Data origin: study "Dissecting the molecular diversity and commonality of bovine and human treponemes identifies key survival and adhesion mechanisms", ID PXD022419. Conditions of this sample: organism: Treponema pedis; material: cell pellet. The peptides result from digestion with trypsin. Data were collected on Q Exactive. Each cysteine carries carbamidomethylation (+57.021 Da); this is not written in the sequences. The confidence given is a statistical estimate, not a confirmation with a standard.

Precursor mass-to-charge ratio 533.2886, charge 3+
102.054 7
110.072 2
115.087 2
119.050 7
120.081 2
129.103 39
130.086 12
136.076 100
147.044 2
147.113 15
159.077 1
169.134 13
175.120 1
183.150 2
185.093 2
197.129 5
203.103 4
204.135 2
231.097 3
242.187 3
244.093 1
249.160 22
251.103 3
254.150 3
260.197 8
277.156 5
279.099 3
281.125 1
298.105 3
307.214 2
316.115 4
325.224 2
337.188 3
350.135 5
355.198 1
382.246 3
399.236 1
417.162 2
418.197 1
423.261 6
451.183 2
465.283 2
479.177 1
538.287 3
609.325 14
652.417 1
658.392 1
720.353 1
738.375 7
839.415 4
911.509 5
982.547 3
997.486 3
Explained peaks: 102.054 [imm E] | 129.103 [y1-H2O] | 130.086 [y1-NH3] | 136.076 [imm Y] | 147.113 [y1] | 159.077 [int(GT)] | 169.134 [int(PV-CO)] | 185.093 [int(TT-H2O)] | 197.129 [int(PV)] | 203.103 [int(TT)] | 231.097 [int(TE)] | 242.187 [y2-H2O] | 249.160 [a2] | 251.103 [int(DY-CO)] | 254.150 [int(PVG)] | 260.197 [y2] | 277.156 [b2] | 279.099 [int(DY)] | 298.105 [int(EAD-H2O)] | 316.115 [int(EAD)] | 325.224 [int(KPV)] | 350.135 [int(ADY)] | 355.198 [int(PVGT)] | 382.246 [int(KPVG)] | 417.162 [int(TEAD)] | 423.261 [y3] | 479.177 [int(EADY)] | 538.287 [y4] | 609.325 [y5] | 658.392 [b6] | 720.353 [y6-H2O] | 839.415 [y7] | 997.486 [y9]
Best match: YLKPVGTTEADYIK (firm, 99%)
Modifications: none
Chemical formula: C74H116N16O23
Monoisotopic mass: 1596.8399 Da
Error: +2.5 ppm
Intensity explained: 85%
Neutral mass: 1596.844 Da